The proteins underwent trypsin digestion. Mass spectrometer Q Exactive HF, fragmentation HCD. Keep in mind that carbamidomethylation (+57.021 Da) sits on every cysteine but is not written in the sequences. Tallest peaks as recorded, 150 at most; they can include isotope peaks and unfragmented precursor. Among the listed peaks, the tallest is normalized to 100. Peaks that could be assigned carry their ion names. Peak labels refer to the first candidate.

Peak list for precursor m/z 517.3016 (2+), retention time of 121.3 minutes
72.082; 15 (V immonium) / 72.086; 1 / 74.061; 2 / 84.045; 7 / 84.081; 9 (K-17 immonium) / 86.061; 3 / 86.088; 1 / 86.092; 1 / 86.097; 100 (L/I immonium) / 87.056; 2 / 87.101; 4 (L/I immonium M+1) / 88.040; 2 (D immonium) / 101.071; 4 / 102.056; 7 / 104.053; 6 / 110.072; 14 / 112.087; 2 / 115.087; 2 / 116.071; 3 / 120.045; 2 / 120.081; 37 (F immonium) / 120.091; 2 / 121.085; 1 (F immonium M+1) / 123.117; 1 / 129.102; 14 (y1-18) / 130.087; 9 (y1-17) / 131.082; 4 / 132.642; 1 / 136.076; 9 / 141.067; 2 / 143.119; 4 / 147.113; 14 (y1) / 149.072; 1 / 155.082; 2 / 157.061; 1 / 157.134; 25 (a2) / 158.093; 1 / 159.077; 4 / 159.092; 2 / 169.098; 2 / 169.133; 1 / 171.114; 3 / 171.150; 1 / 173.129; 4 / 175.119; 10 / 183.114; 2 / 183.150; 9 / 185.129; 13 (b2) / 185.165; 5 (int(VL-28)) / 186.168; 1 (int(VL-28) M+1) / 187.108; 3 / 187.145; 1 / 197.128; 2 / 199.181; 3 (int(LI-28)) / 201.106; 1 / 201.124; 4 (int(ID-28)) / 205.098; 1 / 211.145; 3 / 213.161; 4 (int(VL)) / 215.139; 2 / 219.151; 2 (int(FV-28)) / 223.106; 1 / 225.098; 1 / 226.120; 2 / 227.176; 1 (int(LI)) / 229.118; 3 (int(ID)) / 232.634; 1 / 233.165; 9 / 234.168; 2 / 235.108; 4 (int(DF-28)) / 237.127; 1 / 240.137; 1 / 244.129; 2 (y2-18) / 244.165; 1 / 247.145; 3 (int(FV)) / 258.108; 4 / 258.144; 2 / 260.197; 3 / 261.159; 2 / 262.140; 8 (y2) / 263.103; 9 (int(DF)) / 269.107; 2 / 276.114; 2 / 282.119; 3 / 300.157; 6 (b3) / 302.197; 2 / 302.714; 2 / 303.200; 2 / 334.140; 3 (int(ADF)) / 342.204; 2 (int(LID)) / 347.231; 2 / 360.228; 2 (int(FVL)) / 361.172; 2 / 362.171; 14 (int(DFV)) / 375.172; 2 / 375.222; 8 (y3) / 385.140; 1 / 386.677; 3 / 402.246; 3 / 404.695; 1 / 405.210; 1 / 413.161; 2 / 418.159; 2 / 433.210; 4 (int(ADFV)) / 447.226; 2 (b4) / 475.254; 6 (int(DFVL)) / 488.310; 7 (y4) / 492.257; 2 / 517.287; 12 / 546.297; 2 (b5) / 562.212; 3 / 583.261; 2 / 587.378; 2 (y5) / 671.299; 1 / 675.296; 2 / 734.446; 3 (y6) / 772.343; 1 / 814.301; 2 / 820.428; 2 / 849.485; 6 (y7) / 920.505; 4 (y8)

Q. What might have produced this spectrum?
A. LADFVLIDK - 99%

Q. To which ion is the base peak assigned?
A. The peak at m/z 86.097 is L/I immonium: the immonium ion of leucine or isoleucine.